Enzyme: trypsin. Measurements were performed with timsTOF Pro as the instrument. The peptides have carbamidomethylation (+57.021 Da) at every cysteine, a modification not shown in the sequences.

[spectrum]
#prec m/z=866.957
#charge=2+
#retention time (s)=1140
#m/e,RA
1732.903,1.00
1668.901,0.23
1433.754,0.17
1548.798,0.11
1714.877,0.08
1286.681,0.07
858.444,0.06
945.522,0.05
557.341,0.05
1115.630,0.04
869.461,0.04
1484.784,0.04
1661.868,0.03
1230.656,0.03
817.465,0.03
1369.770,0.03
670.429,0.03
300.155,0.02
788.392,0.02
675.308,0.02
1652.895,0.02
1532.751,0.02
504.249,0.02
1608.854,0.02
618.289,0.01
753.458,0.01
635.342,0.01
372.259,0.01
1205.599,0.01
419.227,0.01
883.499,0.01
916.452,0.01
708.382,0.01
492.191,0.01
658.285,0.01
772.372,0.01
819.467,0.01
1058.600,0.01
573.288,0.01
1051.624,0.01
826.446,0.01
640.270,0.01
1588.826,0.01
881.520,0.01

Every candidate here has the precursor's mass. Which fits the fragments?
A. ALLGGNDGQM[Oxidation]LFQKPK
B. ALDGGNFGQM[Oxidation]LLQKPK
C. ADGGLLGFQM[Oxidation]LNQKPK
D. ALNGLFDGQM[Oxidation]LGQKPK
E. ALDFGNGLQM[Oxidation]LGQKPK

E, which is ALDFGNGLQM[Oxidation]LGQKPK.

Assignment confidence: 99%
Marked peaks: b3 = 300.155, y3 = 372.259, b5 = 504.249, y5 = 557.341, b6 = 618.289, y12-NH3 2+ = 635.342, b7-NH3 = 658.285, y6 = 670.429, b7 = 675.308, y7-CH4SO = 753.458, b8 = 788.392, y7 = 817.465, precursor-NH3 2+ = 858.444, y8-CH4SO = 881.520, b9 = 916.452, y8 = 945.522, y10-CH4SO = 1051.624, y9 = 1058.600, y10 = 1115.630, y12 = 1286.681, y13 = 1433.754, y14-CH4SO = 1484.784, y14 = 1548.798, y15 = 1661.868, precursor = 1732.903